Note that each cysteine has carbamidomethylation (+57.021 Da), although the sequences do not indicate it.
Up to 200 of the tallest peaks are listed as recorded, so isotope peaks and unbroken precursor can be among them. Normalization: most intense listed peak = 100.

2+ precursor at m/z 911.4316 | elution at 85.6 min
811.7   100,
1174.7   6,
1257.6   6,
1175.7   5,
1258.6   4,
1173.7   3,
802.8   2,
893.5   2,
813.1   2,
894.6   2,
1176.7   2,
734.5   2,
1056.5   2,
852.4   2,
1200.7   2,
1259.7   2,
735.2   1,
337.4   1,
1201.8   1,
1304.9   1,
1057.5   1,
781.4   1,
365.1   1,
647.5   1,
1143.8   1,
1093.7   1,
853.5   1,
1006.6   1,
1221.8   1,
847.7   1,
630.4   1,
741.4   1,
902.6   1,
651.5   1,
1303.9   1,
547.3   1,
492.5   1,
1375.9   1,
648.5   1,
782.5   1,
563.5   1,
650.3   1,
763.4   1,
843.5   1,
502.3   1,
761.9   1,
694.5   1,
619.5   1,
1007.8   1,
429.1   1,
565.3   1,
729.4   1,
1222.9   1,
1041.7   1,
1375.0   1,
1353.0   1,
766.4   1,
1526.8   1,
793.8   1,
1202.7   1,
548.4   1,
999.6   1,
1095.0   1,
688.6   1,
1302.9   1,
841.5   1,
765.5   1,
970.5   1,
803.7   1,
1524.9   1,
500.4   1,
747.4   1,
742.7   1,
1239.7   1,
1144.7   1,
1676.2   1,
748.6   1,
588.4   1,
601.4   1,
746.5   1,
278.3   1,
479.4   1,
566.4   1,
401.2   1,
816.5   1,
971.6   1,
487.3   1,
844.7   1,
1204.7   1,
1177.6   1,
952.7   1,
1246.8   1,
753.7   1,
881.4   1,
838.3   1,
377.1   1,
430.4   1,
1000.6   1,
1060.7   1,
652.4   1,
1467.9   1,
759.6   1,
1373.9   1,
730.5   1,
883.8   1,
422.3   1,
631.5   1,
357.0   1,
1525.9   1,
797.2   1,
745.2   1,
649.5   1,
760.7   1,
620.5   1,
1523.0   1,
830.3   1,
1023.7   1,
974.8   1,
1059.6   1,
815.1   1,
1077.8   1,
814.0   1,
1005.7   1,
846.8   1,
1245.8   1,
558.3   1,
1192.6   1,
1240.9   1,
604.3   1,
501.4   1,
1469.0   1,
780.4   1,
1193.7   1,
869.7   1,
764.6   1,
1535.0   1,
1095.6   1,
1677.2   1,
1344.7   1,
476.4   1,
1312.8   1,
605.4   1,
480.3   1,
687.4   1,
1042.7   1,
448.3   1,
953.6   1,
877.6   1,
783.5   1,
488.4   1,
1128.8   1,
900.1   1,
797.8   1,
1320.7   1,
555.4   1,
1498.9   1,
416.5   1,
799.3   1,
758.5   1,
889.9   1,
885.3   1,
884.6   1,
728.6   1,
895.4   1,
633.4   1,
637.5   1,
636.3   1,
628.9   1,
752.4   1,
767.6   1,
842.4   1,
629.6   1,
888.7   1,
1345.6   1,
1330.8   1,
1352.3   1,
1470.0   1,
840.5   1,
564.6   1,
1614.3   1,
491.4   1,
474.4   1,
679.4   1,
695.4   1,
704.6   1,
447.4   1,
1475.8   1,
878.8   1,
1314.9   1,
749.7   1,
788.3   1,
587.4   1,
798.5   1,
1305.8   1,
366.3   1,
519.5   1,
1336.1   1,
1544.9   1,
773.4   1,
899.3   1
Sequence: EAPGPIGGSGFASMADVMK
P(correct): 99%
Modifications: none
Elemental formula: C78H124N20O26S2
Monoisotopic mass: 1820.8437 Da
Mass error: +2.7 ppm
Intensity explained: 49%
Backbone bonds with an ion: 2 of 18
Protein match: Riboflavin biosynthesis protein RibD (HNR31_000058, A0A7W0BWE1)
Species: Thermaerobacillus caldiproteolyticus
Precursor neutral mass: 1820.849 Da
Assignments:
811.7: y17++
1257.6: y13
1258.6: y13 13C

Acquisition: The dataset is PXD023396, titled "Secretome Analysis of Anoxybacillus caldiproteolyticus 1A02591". The sample derives from Thermaerobacillus caldiproteolyticus. Recorded for this sample: strain: 1A02591; material: culture supernatant (secretome); medium: casein medium (0.3% casein, 0.2% yeast extract, artificial seawater, pH 7.5); time: 12 h growth at 55°C; extract: TCA/acetone precipitated proteins, trypsin digest; genome: JAEILW000000000. Protein digestion was performed with trypsin. Instrument: LTQ Orbitrap Elite; fragmentation: CID. MS2 resolution: low (0.5 m/z tolerance).